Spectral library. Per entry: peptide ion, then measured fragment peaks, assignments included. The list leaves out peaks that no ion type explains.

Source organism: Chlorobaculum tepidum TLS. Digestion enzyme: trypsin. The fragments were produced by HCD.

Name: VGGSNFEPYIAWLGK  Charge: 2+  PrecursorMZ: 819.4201
202.082	11	internal SN
204.134	30	y2
214.119	15	b3
258.124	14	internal AW
261.123	13	internal PY
262.117	9	internal NF
316.126	11	internal GGSN
317.219	26	y3
374.208	20	internal PYI
398.166	14	b5-NH3
445.244	24	internal PYIA
503.297	43	y4
574.336	41	y5
603.329	12	y10-H2O²⁺
631.322	21	internal PYIAW
744.408	19	internal PYIAWL
947.533	100	y8
1076.581	28	y9
1135.548	9	b11
1223.652	17	y10
Est. probability: 99%